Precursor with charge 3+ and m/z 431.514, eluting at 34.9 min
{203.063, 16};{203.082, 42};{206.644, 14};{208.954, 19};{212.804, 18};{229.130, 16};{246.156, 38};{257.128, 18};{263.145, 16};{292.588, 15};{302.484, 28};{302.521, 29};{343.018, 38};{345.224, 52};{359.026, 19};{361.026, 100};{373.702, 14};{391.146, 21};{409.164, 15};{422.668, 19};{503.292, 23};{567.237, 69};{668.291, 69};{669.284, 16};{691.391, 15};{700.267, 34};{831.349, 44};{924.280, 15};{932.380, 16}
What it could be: {"DSTGTYTC(cys)VAR": 0.90}
Matched intensity: 36%; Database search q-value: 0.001; From protein: Neuronal cell adhesion molecule (NRCAM, Q92823); Order not shown by the fragments: D1-S2, T3-T5, A10-R11
Annotated peaks: y5 668.291, y4 567.237, y3 345.224, y6 831.349, y2 246.156, b2 203.063, y2-NH3 229.130

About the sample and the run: Biological source: Homo sapiens. Sample details: method: label-free LC-MS/MS, Q Exactive HF-X. enzyme=trypsin. Ions fragmented via HCD.